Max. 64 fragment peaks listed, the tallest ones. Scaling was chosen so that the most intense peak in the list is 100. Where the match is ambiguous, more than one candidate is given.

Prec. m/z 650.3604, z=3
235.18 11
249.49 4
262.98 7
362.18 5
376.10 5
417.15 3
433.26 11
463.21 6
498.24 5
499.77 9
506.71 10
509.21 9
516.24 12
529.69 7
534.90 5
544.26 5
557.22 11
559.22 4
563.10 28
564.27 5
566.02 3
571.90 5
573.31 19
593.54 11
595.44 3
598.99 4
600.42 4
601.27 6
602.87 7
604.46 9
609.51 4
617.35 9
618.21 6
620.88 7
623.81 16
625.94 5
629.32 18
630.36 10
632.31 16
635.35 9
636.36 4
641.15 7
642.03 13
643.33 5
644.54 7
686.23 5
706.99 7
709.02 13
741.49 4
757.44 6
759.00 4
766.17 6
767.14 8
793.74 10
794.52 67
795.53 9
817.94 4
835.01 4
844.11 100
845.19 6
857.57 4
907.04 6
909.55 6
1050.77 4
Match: VYVGNLGTGAGK(+229.16)GELER (99%)
Mods: a TMT 6/10/11-plex tag on K12; Monoisotopic mass: 1948.0581 Da; Precursor mass error: +0.7 ppm; Share of listed intensity explained: 52%; Protein match: Serine/arginine-rich splicing factor 7 (SRSF7, Q16629); Protein positions: 13-29; Taxon: Homo sapiens; Measured neutral mass: 1948.059 Da; Residues the ladder does not order: L6-G7, G9-A10, G11-E14, L15-R17
Peak labels: a(2) at 235.18, b(3) at 362.18, y(3) at 417.15, y(7)^2+ at 509.21, b(5)-NH3 at 516.24, y(15)^3+ at 563.10, y(9)^2+ at 573.31, y(16)^3+ at 617.35, y(10)^2+ at 623.81, b(6)-NH3 at 629.32, b(6)-NH3 iso1 at 630.36, y(12)^2+ at 709.02, y(13)^2+ at 766.17, b(14)^2+ at 767.14, y(14)^2+ at 794.52, y(15)^2+ at 844.11

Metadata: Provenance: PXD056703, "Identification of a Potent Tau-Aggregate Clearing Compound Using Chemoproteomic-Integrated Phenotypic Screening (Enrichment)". Sample species: Homo sapiens. Sample conditions: strain: SH-SY5Y; material: cell lysate; extract: streptavidin enrichment of probe-labelled proteins. Cleavage enzyme: trypsin. Setup: Orbitrap Fusion Lumos, CID. Low-resolution MS/MS; allow 0.5 m/z on fragment masses.